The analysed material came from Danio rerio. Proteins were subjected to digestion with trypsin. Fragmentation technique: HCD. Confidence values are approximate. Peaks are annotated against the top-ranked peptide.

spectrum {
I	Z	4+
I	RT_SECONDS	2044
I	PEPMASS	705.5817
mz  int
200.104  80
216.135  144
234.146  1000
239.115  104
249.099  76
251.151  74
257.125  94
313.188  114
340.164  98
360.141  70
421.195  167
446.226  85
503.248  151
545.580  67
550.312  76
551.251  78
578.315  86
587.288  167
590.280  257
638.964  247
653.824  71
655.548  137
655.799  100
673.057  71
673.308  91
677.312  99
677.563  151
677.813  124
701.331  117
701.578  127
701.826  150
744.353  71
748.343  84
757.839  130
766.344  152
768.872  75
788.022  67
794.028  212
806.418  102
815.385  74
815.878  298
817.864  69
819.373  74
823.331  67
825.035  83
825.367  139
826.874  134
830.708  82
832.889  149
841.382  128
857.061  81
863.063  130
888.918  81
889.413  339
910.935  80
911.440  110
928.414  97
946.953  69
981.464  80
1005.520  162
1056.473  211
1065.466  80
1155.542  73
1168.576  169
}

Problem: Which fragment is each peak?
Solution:
internal-AQ 200.104
y2-18 216.135
y2 234.146
internal-HT 239.115
internal-HL 251.151
internal-QQ 257.125
b3 313.188
internal-TEE 360.141
y8^2 421.195
y4 446.226
y5 503.248
y16^3 551.251
y6 590.280
y25^4 677.312
y25^4+i 677.563
y25^4+2i 677.813
prec-17^4 701.331
prec-17^4+i 701.578
prec-17^4+2i 701.826
y15^2 757.839
b7 806.418
y16-17^2 817.864
b14^2 832.889
y8 841.382
b16^2 910.935
b16^2+i 911.440
y9 928.414
b18-17^2 981.464
b9 1005.520
y11 1056.473
y12 1155.542
b10 1168.576

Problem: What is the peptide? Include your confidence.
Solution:
  IAQQHLDQAYHTEEVGASHNSGPDSK [99%]